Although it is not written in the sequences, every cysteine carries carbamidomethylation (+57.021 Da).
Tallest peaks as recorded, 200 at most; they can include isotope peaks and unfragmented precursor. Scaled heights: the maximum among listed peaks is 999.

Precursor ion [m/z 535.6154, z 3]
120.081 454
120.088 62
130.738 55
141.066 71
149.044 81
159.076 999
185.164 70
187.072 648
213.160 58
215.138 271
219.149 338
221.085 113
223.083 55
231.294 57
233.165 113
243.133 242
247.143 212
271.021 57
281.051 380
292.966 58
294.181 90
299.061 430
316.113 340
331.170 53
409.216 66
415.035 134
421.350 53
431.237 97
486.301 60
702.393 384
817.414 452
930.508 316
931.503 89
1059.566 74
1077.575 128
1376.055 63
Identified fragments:
- y2, 294.181
- y3, 431.237
- y6, 702.393
- y7, 817.414
- y7(2+), 409.216
- y8, 930.508
- y9, 1077.575
- b2, 187.072
- b3, 316.113
- y9-H2O, 1059.566
- a2, 159.076
- internal IV-CO, 185.164
- internal IV, 213.160
- internal EI-CO, 215.138
- internal VF-CO, 219.149
- internal EI, 243.133
- internal VF, 247.143
- imm(F), 120.081
- y8 M+1, 931.503
Match: DAEIVFLDTGLHFK
Confidence: secure, 99%
PTMs: none
Elemental formula: C75H113N17O22
Calculated mass: 1603.8246 Da
Intensity explained: 74%
Protein match: Adenosine 5'-phosphosulfate reductase 1 (cysH, P94498)
Position in protein: 61-74
Residues the ladder does not order: D1-A2, I4-V5, T9-L11, F13-K14

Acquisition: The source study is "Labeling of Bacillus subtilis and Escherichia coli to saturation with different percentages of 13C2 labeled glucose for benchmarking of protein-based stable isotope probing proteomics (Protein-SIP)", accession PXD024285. The study's record names Escherichia coli and Bacillus subtilis subsp. subtilis 6051-HGW. Sample conditions: strain: ATCC 6051; material: cells; medium: Bacillus minimal medium with glucose; treatment: glucose-2-13C labeling; dose: 0% 13C2 glucose (natural abundance). Proteins were cut into peptides with trypsin. Mass spectrometer: Q Exactive Plus. Fragmentation method: HCD.